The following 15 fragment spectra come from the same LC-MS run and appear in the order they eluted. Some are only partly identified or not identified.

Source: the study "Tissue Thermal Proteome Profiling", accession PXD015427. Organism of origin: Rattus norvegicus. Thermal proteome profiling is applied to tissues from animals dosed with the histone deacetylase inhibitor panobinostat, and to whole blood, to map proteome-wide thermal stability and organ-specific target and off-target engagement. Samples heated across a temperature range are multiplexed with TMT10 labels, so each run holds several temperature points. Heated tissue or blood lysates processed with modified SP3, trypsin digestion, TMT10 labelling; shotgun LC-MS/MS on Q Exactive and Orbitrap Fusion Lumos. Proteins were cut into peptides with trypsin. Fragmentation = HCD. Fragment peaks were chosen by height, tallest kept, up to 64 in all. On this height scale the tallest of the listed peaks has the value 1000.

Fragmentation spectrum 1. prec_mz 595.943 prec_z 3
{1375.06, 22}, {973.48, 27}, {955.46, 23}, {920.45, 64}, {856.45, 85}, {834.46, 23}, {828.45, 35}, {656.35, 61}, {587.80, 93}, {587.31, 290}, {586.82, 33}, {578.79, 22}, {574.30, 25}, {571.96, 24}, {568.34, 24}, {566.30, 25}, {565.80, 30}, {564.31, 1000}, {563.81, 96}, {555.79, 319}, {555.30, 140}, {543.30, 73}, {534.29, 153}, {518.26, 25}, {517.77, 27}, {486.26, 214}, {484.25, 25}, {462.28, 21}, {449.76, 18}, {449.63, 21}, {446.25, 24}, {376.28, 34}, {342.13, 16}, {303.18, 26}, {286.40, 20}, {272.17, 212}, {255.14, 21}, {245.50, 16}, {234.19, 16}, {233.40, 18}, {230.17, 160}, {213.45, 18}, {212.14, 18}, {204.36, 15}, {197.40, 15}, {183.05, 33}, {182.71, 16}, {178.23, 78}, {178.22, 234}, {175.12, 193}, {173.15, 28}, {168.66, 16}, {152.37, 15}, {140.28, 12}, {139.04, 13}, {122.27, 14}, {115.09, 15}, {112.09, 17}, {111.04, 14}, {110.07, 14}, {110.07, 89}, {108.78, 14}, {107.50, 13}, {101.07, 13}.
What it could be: unassigned

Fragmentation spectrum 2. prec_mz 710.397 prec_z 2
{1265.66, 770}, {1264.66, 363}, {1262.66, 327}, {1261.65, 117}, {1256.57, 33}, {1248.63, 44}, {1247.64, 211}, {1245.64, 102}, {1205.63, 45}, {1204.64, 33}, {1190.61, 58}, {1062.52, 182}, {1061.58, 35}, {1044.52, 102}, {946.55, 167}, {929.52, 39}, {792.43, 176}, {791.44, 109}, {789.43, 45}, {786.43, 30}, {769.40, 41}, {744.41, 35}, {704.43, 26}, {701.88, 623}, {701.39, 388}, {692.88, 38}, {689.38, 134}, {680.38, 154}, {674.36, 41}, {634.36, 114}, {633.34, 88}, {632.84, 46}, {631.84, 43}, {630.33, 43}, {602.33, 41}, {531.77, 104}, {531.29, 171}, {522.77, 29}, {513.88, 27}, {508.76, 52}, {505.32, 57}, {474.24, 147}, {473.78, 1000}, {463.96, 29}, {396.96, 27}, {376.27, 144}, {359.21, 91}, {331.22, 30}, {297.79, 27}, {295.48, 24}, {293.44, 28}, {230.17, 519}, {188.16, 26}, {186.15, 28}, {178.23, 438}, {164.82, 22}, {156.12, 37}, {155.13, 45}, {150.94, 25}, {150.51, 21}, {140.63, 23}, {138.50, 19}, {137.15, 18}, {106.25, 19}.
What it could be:
- (tmt)-EDGVREEK(tmt) - 0.80
Peak labels: whole tag (230.17), a(1)+ (331.22), b(1)+ (359.21), y(1)+ (376.27), y(6)++ (473.78), b(2)+ (474.24), y(2)+ (505.32), y(7)-NH3++ (522.77), y(7)++ (531.29), a(4)+ (602.33), b(4)+ (630.33), y(3)+ (634.36), prec-H2O++ (701.39), prec-NH3++ (701.88), b(5)-NH3+ (769.40), b(5)+ (786.43), y(6)-NH3+ (929.52), y(6)+ (946.55), b(7)+ (1044.52), y(7)+ (1061.58)

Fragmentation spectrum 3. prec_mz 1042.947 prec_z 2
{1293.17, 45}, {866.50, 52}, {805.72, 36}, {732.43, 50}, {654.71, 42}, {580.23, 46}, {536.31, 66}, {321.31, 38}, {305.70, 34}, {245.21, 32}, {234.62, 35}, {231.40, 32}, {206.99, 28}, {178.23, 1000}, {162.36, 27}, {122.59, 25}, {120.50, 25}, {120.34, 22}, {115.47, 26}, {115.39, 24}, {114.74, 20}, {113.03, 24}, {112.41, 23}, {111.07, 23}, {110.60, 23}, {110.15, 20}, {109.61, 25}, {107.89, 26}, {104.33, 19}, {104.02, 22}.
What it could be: no peptide assigned

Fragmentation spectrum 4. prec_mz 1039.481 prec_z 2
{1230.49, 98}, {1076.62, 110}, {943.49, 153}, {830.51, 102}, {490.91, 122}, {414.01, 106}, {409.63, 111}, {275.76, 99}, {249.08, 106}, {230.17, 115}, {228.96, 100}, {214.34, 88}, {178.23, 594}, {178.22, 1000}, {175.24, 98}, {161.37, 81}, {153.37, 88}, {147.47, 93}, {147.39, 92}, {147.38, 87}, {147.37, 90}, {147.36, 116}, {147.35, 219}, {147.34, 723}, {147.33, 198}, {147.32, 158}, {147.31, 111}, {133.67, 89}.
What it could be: unknown

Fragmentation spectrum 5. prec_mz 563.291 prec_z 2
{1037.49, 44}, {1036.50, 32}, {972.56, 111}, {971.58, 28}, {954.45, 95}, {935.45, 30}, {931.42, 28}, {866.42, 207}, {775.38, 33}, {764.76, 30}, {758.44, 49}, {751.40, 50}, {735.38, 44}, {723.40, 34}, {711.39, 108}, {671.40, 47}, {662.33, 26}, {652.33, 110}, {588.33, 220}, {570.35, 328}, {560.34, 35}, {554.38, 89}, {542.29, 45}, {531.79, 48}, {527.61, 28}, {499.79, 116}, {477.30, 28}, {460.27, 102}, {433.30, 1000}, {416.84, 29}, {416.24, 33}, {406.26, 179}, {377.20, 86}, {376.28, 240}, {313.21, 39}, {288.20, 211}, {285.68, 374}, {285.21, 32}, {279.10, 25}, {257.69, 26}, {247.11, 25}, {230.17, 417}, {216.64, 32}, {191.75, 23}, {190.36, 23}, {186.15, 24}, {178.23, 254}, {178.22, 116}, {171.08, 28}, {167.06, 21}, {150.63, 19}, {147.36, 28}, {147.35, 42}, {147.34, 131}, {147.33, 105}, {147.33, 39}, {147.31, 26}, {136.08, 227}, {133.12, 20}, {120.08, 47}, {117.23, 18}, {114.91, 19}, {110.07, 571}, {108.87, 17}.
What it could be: no reliable match

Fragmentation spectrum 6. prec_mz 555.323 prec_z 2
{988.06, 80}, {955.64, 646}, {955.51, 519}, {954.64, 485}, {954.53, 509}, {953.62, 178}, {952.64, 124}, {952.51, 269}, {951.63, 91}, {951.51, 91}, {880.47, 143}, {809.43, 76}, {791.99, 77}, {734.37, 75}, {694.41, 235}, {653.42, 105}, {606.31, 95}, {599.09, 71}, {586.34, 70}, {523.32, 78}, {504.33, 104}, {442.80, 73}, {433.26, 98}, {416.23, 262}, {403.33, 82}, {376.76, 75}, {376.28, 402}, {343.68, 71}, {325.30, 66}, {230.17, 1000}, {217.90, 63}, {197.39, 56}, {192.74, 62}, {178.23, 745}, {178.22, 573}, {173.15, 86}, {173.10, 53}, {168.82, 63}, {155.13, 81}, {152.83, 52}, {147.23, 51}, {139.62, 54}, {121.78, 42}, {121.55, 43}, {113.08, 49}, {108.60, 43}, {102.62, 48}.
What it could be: not identified

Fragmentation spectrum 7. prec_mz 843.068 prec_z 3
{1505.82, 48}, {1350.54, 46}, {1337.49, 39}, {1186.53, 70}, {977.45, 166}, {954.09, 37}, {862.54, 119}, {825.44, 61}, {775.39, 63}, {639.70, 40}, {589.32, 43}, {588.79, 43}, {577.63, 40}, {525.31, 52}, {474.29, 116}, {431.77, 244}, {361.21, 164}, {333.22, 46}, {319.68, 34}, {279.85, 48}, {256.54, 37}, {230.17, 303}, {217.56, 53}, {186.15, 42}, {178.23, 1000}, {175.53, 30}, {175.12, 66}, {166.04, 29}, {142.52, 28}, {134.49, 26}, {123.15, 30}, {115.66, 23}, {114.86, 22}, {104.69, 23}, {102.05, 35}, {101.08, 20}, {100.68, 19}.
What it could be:
- (tmt)-MLGEDSDEEDEADTTAGK(tmt)R - 0.90
Chemical formula: C96[13C]8H169N25[15N]2O43S
Order not fixed by the main ion series: G3-D5, S6-D7, E8-D10, E11-D13, T14-K18
Peak labels: imm. E (102.05), y(1)+ (175.12), whole tag (230.17), a(1)+ (333.22), b(1)+ (361.21), y(6)++ (431.77), b(2)+ (474.29), y(9)++ (589.32), b(5)+ (775.39), y(6)+ (862.54), b(7)+ (977.45)

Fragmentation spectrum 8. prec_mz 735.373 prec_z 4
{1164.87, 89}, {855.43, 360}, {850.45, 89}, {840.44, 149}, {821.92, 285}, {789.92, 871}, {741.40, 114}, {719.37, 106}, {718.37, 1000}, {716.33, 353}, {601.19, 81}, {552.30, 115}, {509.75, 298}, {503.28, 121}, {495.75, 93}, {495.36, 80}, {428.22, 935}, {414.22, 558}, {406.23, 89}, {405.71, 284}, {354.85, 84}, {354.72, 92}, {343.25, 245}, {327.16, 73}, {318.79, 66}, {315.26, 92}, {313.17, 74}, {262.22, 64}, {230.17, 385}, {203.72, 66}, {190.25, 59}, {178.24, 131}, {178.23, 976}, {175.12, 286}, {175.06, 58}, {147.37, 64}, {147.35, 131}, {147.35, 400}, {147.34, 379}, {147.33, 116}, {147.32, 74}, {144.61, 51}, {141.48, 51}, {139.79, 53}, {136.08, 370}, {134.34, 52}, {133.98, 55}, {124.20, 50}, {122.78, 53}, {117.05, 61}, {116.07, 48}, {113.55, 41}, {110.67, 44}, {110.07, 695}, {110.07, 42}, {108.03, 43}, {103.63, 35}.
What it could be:
- (tmt)-IC(cam)TNHYITPM(ox)M(ox)ELK(tmt)PNAGSDR - 0.90
Chemical formula: C119[13C]8H206N32[15N]2O39S3
Protein match: Ran-specific GTPase-activating protein (Ranbp1l1, A0A8I6ATA7)
Protein positions: 98-118
Order not fixed by the main ion series: T3-N4, I7-K14, P15-D20
Peak labels: imm. H (110.07), imm. Y (136.08), y(1)+ (175.12), whole tag (230.17), a(1)+ (315.26), b(1)+ (343.25), b(5)++ (428.22), b(2)+ (503.28), b(6)++ (509.75), y(7)+ (716.33), b(4)+ (718.37), prec-CH4SO++++ (719.37), b(5)+ (855.43)

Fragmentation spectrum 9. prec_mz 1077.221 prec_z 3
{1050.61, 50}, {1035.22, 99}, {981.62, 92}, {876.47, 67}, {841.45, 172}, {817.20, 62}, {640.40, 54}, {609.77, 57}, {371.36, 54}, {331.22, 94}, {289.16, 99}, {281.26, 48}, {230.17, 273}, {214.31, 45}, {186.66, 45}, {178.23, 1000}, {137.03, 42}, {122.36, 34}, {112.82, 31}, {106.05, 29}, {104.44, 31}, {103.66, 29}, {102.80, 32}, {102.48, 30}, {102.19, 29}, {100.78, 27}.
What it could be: no confident match

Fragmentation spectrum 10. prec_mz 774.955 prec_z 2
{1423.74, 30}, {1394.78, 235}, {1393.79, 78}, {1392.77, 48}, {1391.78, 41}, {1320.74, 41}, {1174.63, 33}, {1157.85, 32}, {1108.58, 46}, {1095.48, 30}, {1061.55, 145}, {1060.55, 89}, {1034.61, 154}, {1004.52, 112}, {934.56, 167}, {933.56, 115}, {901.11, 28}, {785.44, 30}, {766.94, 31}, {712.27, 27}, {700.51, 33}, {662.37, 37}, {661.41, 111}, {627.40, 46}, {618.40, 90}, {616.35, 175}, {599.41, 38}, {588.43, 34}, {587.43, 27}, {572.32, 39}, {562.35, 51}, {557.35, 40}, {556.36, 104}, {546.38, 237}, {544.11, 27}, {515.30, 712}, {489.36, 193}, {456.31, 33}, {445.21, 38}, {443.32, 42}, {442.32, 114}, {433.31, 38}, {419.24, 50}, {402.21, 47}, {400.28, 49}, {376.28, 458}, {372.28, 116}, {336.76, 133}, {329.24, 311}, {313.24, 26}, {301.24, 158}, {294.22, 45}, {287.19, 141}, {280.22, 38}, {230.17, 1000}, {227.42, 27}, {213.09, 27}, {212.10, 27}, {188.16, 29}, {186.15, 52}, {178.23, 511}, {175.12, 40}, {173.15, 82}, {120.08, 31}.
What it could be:
- (tmt)-GLDTPAFELK(tmt) - 0.85
Chemical formula: C66[13C]8H119N13[15N]2O20
Order not fixed by the main ion series: P5-F7
Peak labels: imm. F (120.08), whole tag (230.17), b(1)+ (287.19), a(2)+ (372.28), y(1)+ (376.28), b(2)+ (400.28), PAFE internal (445.21), y(2)+ (489.36), b(3)+ (515.30), b(4)+ (616.35), y(3)+ (618.40), y(6)+ (933.56), y(7)+ (1034.61), b(8)+ (1060.55)
Probable second peptide in the scan: (tmt)-VINAFDDGLK(tmt), 2+, precursor 775.45. Ions: b(2)+ (442.32), y(3)+ (546.38), b(3)+ (556.36), b(4)+ (627.40), y(4)+ (661.41), b(7)+ (1004.52), b(8)+ (1061.55), y(8)+ (1108.58), b(9)+ (1174.63)

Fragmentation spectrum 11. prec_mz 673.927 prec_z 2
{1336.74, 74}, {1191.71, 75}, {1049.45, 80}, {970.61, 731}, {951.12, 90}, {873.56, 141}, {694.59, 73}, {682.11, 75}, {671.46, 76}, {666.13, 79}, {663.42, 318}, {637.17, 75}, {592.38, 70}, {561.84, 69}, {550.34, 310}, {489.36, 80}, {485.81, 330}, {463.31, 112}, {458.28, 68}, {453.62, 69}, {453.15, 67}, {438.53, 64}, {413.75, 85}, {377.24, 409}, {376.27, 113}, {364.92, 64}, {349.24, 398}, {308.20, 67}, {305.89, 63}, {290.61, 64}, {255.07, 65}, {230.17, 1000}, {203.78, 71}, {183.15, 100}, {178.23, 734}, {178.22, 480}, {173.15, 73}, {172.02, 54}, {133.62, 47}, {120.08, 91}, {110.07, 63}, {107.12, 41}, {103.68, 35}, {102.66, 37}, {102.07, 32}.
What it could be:
- (tmt)-FPPILSSK(tmt) - 0.90
Chemical formula: C59[13C]8H109N11[15N]2O15
Order not fixed by the main ion series: P3-I4
Peak labels: imm. F (120.08), whole tag (230.17), PPI internal (308.20), a(1)+ (349.24), y(1)+ (376.27), b(1)+ (377.24), y(2)+ (463.31), y(7)++ (485.81), y(3)+ (550.34), y(4)+ (663.42), y(6)+ (873.56), y(7)+ (970.61)

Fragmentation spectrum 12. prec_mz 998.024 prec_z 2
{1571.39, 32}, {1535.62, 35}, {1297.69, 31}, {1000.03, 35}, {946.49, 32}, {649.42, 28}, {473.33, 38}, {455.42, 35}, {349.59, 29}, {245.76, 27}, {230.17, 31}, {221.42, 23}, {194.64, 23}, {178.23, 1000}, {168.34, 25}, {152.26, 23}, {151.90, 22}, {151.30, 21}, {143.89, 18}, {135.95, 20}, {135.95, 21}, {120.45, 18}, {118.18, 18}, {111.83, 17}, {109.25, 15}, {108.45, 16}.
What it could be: none found

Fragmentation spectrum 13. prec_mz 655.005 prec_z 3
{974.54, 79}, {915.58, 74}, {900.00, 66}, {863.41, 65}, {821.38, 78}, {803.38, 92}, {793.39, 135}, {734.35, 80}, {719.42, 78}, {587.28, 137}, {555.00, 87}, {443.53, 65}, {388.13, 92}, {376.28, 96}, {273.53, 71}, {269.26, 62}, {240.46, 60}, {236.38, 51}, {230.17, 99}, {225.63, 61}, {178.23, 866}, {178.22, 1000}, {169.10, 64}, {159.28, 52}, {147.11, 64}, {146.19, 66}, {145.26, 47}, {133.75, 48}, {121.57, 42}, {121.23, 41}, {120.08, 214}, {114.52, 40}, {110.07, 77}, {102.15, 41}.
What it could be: none found

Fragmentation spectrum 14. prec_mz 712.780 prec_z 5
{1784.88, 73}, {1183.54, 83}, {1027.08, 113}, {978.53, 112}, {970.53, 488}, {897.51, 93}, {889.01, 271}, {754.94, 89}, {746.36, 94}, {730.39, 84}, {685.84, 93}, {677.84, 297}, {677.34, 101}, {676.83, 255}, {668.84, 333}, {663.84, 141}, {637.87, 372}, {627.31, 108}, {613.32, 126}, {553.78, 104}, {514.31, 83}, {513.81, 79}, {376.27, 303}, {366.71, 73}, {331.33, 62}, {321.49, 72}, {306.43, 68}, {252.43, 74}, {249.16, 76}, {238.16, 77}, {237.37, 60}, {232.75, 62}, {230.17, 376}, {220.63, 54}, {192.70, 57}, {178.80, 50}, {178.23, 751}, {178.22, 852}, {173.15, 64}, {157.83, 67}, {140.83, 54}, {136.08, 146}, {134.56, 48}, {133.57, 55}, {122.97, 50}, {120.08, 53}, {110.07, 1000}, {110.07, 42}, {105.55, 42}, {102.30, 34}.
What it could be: unassigned

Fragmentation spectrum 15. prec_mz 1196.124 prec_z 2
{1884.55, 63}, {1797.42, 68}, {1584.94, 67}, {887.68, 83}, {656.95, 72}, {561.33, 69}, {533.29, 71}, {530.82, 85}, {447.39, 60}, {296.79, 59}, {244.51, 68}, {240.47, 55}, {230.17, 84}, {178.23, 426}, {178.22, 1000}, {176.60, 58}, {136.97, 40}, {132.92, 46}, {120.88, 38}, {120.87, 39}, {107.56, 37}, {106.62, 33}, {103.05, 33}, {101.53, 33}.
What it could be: unidentified